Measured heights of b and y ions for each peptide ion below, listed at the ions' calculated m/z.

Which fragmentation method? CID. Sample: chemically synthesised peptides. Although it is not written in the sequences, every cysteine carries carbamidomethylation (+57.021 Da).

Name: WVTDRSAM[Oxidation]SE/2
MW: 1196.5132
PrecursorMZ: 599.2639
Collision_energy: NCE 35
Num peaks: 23
235.092 16 y2
286.155 22 b2
348.653 2 y6++
373.185 3 b6++
382.128 11 y3
387.203 4 b3
408.704 2 b7++
453.165 5 y4
456.690 2 y8++
482.221 11 b8++
502.230 15 b4
506.224 3 y9++
525.737 31 b9++
540.197 9 y5
658.331 8 b5
696.298 5 y6
745.363 4 b6
811.325 10 y7
816.400 15 b7
912.373 100 y8
963.435 34 b8
1011.441 4 y9
1050.467 4 b9

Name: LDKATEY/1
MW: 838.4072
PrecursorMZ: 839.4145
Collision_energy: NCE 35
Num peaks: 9
311.124 2 y2
357.213 8 b3
412.171 3 y3
428.250 27 b4
483.209 2 y4
529.298 25 b5
611.304 23 y5
658.341 100 b6
726.330 4 y6

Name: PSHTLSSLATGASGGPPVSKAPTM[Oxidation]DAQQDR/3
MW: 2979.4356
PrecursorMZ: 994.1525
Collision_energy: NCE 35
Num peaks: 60
322.151 2 b3
418.204 1 y3
423.199 5 b4
490.709 3 y8++
536.283 10 b5
539.235 3 y9++
546.263 2 y4
562.291 3 b12++
574.754 3 y10++
605.807 8 b13++
617.300 30 y5
623.315 9 b6
638.801 4 y11++
682.317 10 y12++
710.347 8 b7
711.355 3 b16++
731.851 1 y13++
732.327 5 y6
759.881 2 b17++
780.378 36 y14++
809.415 2 b18++
823.431 16 b8
828.904 33 y15++
852.931 2 b19++
857.415 15 y16++
879.362 4 y7
885.926 23 y17++
894.468 23 b9
916.979 9 b20++
929.442 27 y18++
952.497 44 b21++
964.960 21 y19++
980.410 2 y8
1043.995 48 y21++
1052.537 4 b11
1077.463 42 y9
1079.513 78 y22++
1123.574 12 b12
1125.065 6 b24++
1136.055 28 y23++
1148.500 29 y10
1179.571 40 y24++
1182.579 17 b25++
1210.606 8 b13
1218.097 2 b26++
1223.087 100 y25++
1267.628 3 b14
1276.595 3 y11
1279.629 51 y26++
1282.126 4 b27++
1324.649 9 b15
1330.153 53 y27++
1346.156 3 b28++
1363.627 8 y12
1398.683 4 y28++
1403.669 13 b29++
1442.199 1 y29++
1559.748 2 y14
1617.823 4 b18
1656.801 2 y15

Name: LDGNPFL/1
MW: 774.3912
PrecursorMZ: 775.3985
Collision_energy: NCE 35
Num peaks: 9
279.170 7 y2
286.140 1 b3
376.223 100 y3
400.183 21 b4
490.266 5 y4
497.235 6 b5
547.287 9 y5
644.304 35 b6
662.314 6 y6

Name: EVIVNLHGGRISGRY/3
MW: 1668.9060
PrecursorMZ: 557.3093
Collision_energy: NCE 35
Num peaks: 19
182.081 1 y1
229.118 6 b2
342.202 3 b3
376.214 1 y6++
395.204 6 y3
404.725 6 y7++
433.236 44 y8++
441.271 1 b4
501.765 68 y9++
538.304 3 b10++
558.307 4 y10++
595.320 6 y5
615.329 67 y11++
664.863 100 y12++
668.398 1 b6
721.405 81 y13++
744.923 8 b14++
770.939 2 y14++
805.457 2 b7

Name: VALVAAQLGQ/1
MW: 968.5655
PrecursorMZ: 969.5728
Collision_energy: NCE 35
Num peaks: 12
383.265 2 b4
445.241 7 y4
454.302 3 b5
516.278 6 y5
525.340 10 b6
587.315 9 y6
653.398 34 b7
686.383 5 y7
766.482 100 b8
799.467 8 y8
823.504 45 b9
870.504 7 y9

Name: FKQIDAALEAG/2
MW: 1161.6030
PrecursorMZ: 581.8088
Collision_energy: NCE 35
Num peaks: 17
276.171 15 b2
387.711 1 b7++
389.203 18 y4
404.229 3 b3
460.240 19 y5
508.275 62 y10++
517.313 34 b4
531.277 14 y6
544.293 100 b10++
632.340 23 b5
646.304 15 y7
703.377 30 b6
759.388 5 y8
774.414 46 b7
887.499 49 b8
1015.542 2 y10
1016.541 50 b9

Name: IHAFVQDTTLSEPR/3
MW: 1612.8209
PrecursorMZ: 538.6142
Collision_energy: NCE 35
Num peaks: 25
251.150 4 b2
272.172 25 y2
301.169 7 y5++
348.695 5 b6++
351.693 9 y6++
401.214 29 y3
402.217 9 y7++
406.208 5 b7++
456.732 44 b8++
459.730 4 y8++
488.246 100 y4
507.256 27 b9++
523.759 2 y9++
563.798 80 b10++
568.324 5 b5
601.330 51 y5
607.314 25 b11++
671.836 20 b12++
696.383 5 b6
702.378 20 y6
803.426 2 y7
811.410 5 b7
912.457 5 b8
918.453 5 y8
1013.505 7 b9

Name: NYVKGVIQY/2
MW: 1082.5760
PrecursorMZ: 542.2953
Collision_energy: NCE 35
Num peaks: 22
182.081 14 y1
278.114 42 b2
281.653 9 b5++
310.140 30 y2
331.187 4 b6++
354.208 6 y6++
377.182 33 b3
387.729 9 b7++
403.742 6 y7++
423.224 43 y3
451.758 100 b8++
485.274 38 y8++
505.277 62 b4
522.292 18 y4
562.298 4 b5
579.314 15 y5
661.367 73 b6
707.409 48 y6
774.451 81 b7
806.477 89 y7
902.509 57 b8
969.540 4 y8

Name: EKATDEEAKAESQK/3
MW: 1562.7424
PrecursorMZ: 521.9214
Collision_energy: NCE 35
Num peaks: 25
258.145 1 b2
329.182 2 b3
345.693 2 y6++
362.203 5 y3
381.211 23 y7++
402.175 1 b7++
437.693 2 b8++
445.733 10 y8++
491.246 4 y4
501.741 9 b9++
510.254 100 y9++
545.257 4 b5
562.283 9 y5
567.767 10 y10++
601.780 1 b11++
618.291 15 y11++
645.296 4 b12++
653.810 74 y12++
674.299 3 b6
690.378 2 y6
709.326 6 b13++
717.857 2 y13++
761.415 1 y7
803.342 3 b7
874.379 1 b8

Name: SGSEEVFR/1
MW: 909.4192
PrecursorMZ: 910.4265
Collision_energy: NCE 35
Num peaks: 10
322.187 8 y2
361.135 2 b4
421.256 50 y3
490.178 13 b5
550.298 100 y4
589.246 9 b6
679.341 5 y5
736.315 11 b7
766.373 19 y6
823.394 5 y7

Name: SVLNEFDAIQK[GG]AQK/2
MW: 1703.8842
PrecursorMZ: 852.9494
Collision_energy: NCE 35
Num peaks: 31
275.171 4 y2
300.192 4 b3
346.208 18 y3
414.235 3 b4
508.280 8 y8++
543.277 18 b5
581.814 5 y9++
588.346 46 y4
646.336 6 y10++
680.349 3 b11++
690.346 10 b6
703.357 33 y11++
715.867 3 b12++
716.405 77 y5
759.899 100 y12++
779.897 6 b13++
805.373 16 b7
809.433 5 y13++
829.489 42 y6
876.410 8 b8
900.526 58 y7
989.494 18 b9
1015.553 70 y8
1117.552 9 b10
1162.621 70 y9
1291.664 23 y10
1359.690 15 b11
1405.707 14 y11
1430.727 13 b12
1518.791 3 y12
1558.786 15 b13